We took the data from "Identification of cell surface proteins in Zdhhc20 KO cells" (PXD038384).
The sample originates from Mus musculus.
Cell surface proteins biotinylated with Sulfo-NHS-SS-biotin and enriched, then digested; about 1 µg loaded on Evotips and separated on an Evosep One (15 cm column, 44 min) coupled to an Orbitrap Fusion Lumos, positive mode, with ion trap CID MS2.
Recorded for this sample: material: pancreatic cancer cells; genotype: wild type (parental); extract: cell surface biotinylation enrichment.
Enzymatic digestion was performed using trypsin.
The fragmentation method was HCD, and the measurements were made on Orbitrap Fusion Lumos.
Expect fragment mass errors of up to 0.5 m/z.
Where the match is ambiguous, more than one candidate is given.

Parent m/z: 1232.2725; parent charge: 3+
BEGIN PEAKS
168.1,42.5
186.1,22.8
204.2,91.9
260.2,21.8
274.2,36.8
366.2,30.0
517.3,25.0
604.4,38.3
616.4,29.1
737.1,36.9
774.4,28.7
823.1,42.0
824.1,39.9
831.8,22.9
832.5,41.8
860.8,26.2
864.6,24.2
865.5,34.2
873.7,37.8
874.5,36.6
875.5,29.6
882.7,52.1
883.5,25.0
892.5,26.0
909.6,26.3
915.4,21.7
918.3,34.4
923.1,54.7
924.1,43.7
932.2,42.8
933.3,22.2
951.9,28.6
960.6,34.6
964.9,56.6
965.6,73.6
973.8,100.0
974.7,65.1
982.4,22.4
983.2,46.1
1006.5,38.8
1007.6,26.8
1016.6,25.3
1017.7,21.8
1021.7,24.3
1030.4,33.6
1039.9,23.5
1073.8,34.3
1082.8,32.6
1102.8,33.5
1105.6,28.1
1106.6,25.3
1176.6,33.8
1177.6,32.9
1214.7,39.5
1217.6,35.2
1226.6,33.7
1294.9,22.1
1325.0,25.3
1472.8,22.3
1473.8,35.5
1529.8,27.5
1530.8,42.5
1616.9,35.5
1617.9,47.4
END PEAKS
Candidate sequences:
1. QRCPAGVVPACHNSEDTVTISGPQAAVNEFVEQLK | fairly confident
Mods: none; Chemical formula: C157H252N46O53S2; Calculated mass: 3693.7879 Da; Share of listed intensity explained: 25%; Bond coverage: 14 of 34; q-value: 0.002; From protein: Fatty acid synthase (Fasn, P19096); Location: 632-666; Organism: Mus musculus; Measured neutral mass: 3693.796 Da; Order not shown by the fragments: Q1-E15, D16-T17, V18-T19, Q24-A25, E29-F30, E32-Q33, L34-K35
Ion assignments: 260.2 = y2, 517.3 = y4, 616.4 = y5, 892.5 = y7, 1006.5 = y8, 1105.6 = y9, 1176.6 = y10, 1472.8 = y13, 737.1 = y13²⁺, 1529.8 = y14, 1616.9 = y15, 865.5 = y16²⁺, 965.6 = y18²⁺, 1073.8 = y20²⁺, 1039.9 = b20²⁺, 774.4 = b23³⁺, 1226.6 = precursor-H2O³⁺, 1007.6 = y8+i